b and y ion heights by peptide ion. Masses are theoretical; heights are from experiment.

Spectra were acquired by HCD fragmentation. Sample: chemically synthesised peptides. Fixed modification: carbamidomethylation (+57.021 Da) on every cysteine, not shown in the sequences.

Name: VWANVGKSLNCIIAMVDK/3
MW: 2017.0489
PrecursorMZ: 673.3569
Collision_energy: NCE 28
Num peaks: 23
147.113 6 y1
262.140 6 y2
286.155 34 b2
357.192 6 b3
361.208 4 y3
471.235 5 b4
492.249 5 y4
563.286 13 y5
570.303 4 b5
615.308 1 b11 2+
676.370 20 y6
696.373 2 y12 2+
724.884 29 y13 2+
774.418 11 y14 2+
789.454 7 y7
831.439 25 y15 2+
866.958 100 y16 2+
949.485 5 y8
959.997 9 y17 2+
1063.527 2 y9
1069.579 1 b10
1229.609 2 b11
1263.644 8 y11

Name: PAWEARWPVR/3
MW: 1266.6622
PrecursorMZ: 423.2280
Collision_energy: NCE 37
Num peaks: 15
169.097 18 b2
175.119 100 y1
186.124 4 y3 2+
274.187 4 y2
355.176 2 b3
356.182 2 b6 2+
371.240 39 y3
392.732 63 y6 2+
457.254 13 y7 2+
484.219 2 b4
550.293 45 y8 2+
557.319 36 y4
585.812 87 y9 2+
784.458 1 y6
913.500 2 y7

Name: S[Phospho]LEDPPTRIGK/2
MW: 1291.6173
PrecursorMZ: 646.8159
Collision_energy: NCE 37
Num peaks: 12
204.134 2 y2
281.090 3 b2
336.214 4 y6 2+
384.740 27 y7 2+
410.132 2 b3
442.253 1 y8 2+
473.319 1 y4
574.367 3 y5
671.420 26 y6
768.473 100 y7
883.500 4 y8
1012.542 2 y9

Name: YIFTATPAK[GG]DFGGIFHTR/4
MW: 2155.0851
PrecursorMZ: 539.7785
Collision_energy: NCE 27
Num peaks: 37
175.119 2 y1
207.116 1 y3 2+
276.167 3 y2
277.155 27 b2
280.651 4 y4 2+
337.193 2 y5 2+
365.703 2 y6 2+
394.214 3 y7 2+
413.226 6 y3
424.223 2 b3
431.223 3 y10 3+
467.748 8 y8 2+
487.253 36 y12 3+
520.935 9 y13 3+
525.271 8 b4
544.615 2 y14 3+
560.294 14 y4
578.297 6 y15 3+
596.308 2 b5
627.320 20 y16 3+
627.649 22 b16 3+
646.331 9 y10 2+
661.332 1 b17 3+
665.015 1 y17 3+
681.849 6 y11 2+
697.356 2 b6
730.376 100 y12 2+
780.900 24 y13 2+
787.421 8 y7
794.408 1 b7
816.418 37 y14 2+
866.942 16 y15 2+
872.441 2 b15 2+
934.489 3 y8
940.476 1 y16 2+
940.970 2 b16 2+
1049.516 4 y9

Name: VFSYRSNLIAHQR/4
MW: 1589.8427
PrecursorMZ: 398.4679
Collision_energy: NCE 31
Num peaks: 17
175.119 11 y1
220.622 15 y3 2+
247.144 4 b2
256.140 10 y4 2+
303.178 12 y2
312.682 4 y5 2+
419.899 1 y10 3+
440.236 30 y3
448.909 8 y11 3+
497.932 4 y12 3+
511.274 100 y4
547.812 2 y9 2+
624.358 24 y5
629.344 12 y10 2+
672.860 32 y11 2+
737.442 2 y6
938.517 1 y8

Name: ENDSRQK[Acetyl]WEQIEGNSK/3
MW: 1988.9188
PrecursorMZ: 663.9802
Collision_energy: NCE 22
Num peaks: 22
147.113 5 y1
234.145 5 y2
244.093 9 b2
388.201 9 y7 2+
405.209 39 y4
450.712 26 b7 2+
452.722 7 y8 2+
534.252 100 y5
543.752 34 b8 2+
545.762 28 y9 2+
608.273 51 b9 2+
630.815 9 y10 2+
647.336 98 y6
672.302 49 b10 2+
728.844 26 b11 2+
775.394 84 y7
816.410 20 y13 2+
873.924 48 y14 2+
900.417 20 b7
904.437 76 y8
1086.496 10 b8
1090.516 31 y9

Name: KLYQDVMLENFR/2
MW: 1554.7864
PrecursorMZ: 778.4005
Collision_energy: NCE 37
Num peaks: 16
175.119 35 y1
242.186 19 b2
322.187 14 y2
405.250 13 b3
436.230 41 y3
565.273 27 y4
648.335 8 b5
678.357 35 y5
747.404 3 b6
809.397 68 y6
878.444 2 b7
908.466 98 y7
1023.493 87 y8
1151.551 62 y9
1314.615 100 y10
1427.699 41 y11

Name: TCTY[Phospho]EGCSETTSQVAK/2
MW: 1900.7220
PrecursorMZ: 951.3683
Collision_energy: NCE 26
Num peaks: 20
147.113 8 y1
218.150 34 y2
262.086 48 b2
317.218 19 y3
363.133 14 b3
532.309 28 y5
606.163 28 b4
633.357 27 y6
734.404 26 y7
735.206 46 b5
820.829 28 y14 2+
863.447 14 y8
900.844 15 y15 2+
950.479 49 y9
952.258 5 b7
1110.510 29 y10
1167.531 100 y11
1296.574 63 y12
1539.603 26 y13
1640.651 29 y14

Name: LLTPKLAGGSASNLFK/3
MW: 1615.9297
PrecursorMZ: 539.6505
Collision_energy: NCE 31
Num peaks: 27
147.113 22 y1
227.175 65 b2
261.158 5 y4 2+
294.181 25 y2
328.223 11 b3
340.192 2 y6 2+
383.708 2 y7 2+
407.265 8 y3
521.308 9 y4
553.371 3 b5
596.838 47 y12 2+
608.340 34 y5
645.364 82 y13 2+
666.455 1 b6
679.377 23 y6
695.888 100 y14 2+
737.492 2 b7
752.430 10 y15 2+
766.409 10 y7
794.513 1 b8
823.431 11 y8
851.535 1 b9
880.452 41 y9
951.489 50 y10
1064.573 34 y11
1192.668 7 y12
1289.721 2 y13

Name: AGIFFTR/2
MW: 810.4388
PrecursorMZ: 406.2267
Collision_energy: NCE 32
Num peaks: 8
129.066 5 b2
175.119 27 y1
242.150 5 b3
276.167 11 y2
423.235 43 y3
570.303 100 y4
683.388 7 y5
740.409 18 y6

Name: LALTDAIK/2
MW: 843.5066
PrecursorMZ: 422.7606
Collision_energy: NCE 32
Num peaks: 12
147.113 66 y1
185.128 93 b2
260.197 65 y2
298.213 3 b3
330.700 4 y6 2+
331.234 37 y3
446.261 36 y4
514.287 13 b5
547.309 75 y5
585.324 15 b6
660.393 100 y6
731.430 79 y7

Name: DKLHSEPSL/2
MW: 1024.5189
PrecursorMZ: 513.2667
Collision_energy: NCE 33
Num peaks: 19
110.071 9 immonium H
132.102 35 y1
219.134 28 y2
244.129 11 b2
291.156 2 b5 2+
316.187 100 y3
355.677 14 b6 2+
357.213 8 b3
404.203 40 b7 2+
445.229 3 y4
447.719 27 b8 2+
455.753 3 y8 2+
494.272 39 b4
581.304 9 b5
669.320 9 y6
710.347 57 b6
782.404 10 y7
807.400 5 b7
894.432 22 b8

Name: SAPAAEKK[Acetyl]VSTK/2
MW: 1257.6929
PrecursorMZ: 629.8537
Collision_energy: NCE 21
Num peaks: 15
159.076 2 b2
248.160 2 y2
327.166 2 b4
335.193 3 y3
398.203 2 b5
550.819 100 y10 2+
604.366 2 y5
732.461 4 y6
861.504 4 y7
924.515 3 b9
932.541 3 y8
1003.578 2 y9
1011.547 2 b10
1100.631 2 y10
1112.595 1 b11

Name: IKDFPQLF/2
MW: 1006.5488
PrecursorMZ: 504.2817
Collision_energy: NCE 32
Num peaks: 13
166.086 100 y1
242.186 9 b2
279.170 43 y2
301.171 7 b5 2+
357.213 10 b3
365.200 18 b6 2+
407.229 2 y3
421.742 3 b7 2+
504.282 62 y4
651.350 2 y5
729.393 70 b6
842.477 17 b7
894.472 14 y7